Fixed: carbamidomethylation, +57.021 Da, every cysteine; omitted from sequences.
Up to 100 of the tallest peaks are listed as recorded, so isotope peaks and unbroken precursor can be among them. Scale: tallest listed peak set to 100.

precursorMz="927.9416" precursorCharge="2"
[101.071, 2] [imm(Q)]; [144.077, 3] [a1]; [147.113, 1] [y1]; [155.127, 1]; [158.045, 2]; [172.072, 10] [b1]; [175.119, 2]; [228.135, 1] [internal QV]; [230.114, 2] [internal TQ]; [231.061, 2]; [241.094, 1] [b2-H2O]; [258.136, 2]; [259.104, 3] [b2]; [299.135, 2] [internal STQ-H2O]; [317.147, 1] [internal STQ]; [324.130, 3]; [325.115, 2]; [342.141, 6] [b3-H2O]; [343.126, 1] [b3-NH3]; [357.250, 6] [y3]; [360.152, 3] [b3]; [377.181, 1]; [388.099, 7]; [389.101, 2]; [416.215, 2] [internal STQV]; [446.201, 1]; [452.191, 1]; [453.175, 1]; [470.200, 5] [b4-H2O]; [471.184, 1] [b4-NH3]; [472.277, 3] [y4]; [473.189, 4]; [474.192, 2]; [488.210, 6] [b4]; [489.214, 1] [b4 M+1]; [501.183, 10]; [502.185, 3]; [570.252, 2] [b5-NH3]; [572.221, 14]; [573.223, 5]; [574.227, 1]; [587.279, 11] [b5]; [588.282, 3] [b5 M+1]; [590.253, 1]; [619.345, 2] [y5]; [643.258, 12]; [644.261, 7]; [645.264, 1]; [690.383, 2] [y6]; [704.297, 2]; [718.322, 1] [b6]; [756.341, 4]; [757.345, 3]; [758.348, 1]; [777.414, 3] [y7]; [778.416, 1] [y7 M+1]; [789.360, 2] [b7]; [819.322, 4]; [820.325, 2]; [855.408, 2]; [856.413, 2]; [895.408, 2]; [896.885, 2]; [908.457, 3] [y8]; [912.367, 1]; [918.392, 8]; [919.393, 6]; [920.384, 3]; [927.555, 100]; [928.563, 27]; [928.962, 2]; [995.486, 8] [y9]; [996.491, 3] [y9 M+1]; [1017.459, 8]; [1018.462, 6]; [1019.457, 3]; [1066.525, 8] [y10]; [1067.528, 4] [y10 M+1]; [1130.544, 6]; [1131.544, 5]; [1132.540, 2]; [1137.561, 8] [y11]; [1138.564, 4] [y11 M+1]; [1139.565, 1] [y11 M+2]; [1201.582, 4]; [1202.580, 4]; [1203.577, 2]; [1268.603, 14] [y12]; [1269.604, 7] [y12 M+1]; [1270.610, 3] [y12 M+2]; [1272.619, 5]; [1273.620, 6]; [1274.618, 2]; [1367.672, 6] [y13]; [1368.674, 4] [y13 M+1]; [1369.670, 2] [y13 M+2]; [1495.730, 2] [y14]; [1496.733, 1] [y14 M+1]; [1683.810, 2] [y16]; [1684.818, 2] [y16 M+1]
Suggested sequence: [+43.0058]-QSTQVMAASMSAFDPLK
Probability: 99%
Precursor error: +1.9 ppm; Cleavages seen: 15 of 16; From protein: Protein TFG (TFG, Q92734); Measured neutral mass: 1853.869 Da; Order taken from the database: P15-L16

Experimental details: Derived from Homo sapiens. Conditions of this sample: material: cells; strain: 143B.TK- and its rho0 derivative (mixed); method: SILAC labelling, Q Exactive; silac mix: rho0 cells versus parental 143B.TK- cells. Protein cleavage by trypsin. How were the ions fragmented? By HCD.